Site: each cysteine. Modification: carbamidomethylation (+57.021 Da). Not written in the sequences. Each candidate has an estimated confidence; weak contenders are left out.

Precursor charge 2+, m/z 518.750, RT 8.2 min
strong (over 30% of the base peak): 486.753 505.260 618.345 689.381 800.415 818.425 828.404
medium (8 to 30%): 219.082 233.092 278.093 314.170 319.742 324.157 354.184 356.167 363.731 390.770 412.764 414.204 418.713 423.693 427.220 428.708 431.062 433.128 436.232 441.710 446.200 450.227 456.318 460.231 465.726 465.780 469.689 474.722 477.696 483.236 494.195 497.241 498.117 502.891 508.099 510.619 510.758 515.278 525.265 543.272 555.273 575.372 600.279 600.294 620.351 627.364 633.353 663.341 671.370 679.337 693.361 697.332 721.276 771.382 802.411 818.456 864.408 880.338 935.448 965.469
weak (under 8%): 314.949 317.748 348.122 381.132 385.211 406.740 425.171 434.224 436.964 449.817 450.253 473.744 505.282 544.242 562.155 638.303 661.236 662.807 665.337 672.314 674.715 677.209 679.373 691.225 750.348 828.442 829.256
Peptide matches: {"AM(ox)EALASAEK": 0.99}
PTMs: oxidation on M2; Elemental formula: C42H73N11O17S; Theoretical neutral mass: 1035.4907 Da; Bond coverage: 6 of 9; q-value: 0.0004; Protein match: Ribosome binding protein 1 (RRBP1, F1MDC1); Organism: Bos taurus; Precursor neutral mass: 1035.485 Da
Ion assignments: 219.082 = b(2); 314.170 = internal-EAL; 348.122 = b(3); 385.211 = internal-EALA; 434.224 = y(4); 474.722 = y(9)-NH3^2; 483.236 = y(9)^2; 486.753 = precursor-CH4SO^2; 505.260 = y(5); 618.345 = y(6); 671.370 = y(7)-H2O; 689.381 = y(7); 800.415 = y(8)-H2O; 818.425 = y(8); 965.469 = y(9)

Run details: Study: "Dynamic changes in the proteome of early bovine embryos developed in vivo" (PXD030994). Organism(s): Bos taurus. The study follows proteome changes across preimplantation development of bovine embryos produced in vivo in superovulated, inseminated donor cows. Pools of embryos at successive stages (8-12 cell, morula, compact morula, blastocyst in these runs) were compared by label-free spectral counting, with pairwise comparisons between consecutive stages. Enzyme used for proteolysis: trypsin. Acquisition was done on timsTOF Pro.